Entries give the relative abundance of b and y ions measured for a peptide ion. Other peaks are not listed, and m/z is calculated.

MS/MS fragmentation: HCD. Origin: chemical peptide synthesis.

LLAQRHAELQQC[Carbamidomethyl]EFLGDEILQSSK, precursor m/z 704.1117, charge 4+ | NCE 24
147.113 9 y1+
234.145 4 y2+
321.177 17 y3+
430.242 9 b11+++
449.235 17 y4+
483.586 9 b12+++
526.600 13 b13+++
545.293 13 y10++
562.320 35 y5+
575.623 4 b14+++
580.830 13 b10++
644.860 35 b11++
675.404 22 y6+
724.875 17 b12++
789.396 100 b13++
804.446 13 y7+
862.930 78 b14++
919.473 39 y8+
947.983 9 b16++
976.495 78 y9+
1005.497 13 b17++
1070.018 22 b18++
1089.579 22 y10+
1126.560 9 b19++
1236.647 9 y11+

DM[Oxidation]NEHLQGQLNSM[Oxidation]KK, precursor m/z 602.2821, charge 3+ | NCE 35
147.113 22 y1+
255.141 2 y4++
263.070 48 b2+
275.208 26 y2+
312.163 10 y5++
322.111 7 b5++
368.705 21 y6++
377.113 10 b3+
378.653 7 b6++
422.243 11 y3+
432.734 3 y7++
442.682 21 b7++
461.245 16 y8++
471.193 20 b8++
506.155 10 b4+
509.275 44 y4+
525.274 10 y9++
535.222 11 b9++
581.816 11 y10++
591.764 3 b10++
623.318 100 y5+
643.214 34 b5+
650.346 31 y11++
692.302 13 b12++
714.867 13 y12++
736.402 63 y6+
756.298 24 b6+
771.888 42 y13++
845.406 2 y14++
864.461 6 y7+
884.357 17 b7+
921.482 35 y8+
941.378 16 b8+
1049.541 9 y9+
1069.437 17 b9+
1162.625 5 y10+

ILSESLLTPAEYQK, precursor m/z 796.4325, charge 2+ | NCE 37
147.113 7 y1+
227.175 37 b2+
275.171 11 y2+
314.207 18 b3+
438.235 31 y3+
443.250 3 b4+
530.282 9 b5+
567.277 18 y4+
638.314 7 y5+
643.366 3 b6+
735.367 100 y6+
836.415 38 y7+
949.499 20 y8+
1062.583 6 y9+
1149.615 6 y10+
1278.658 2 y11+
1365.690 8 y12+

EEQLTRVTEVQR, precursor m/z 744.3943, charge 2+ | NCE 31
175.119 55 y1+
259.092 5 b2+
303.178 5 y2+
387.151 22 b3+
402.246 57 y3+
531.289 6 y4+
543.775 4 b9++
551.322 10 y9++
615.352 100 y10++
632.336 28 y5+
679.873 79 y11++
731.405 28 y6+
757.384 15 b6+
856.452 3 b7+
957.500 11 b8+
1086.543 63 b9+
1185.611 28 b10+
1313.670 41 b11+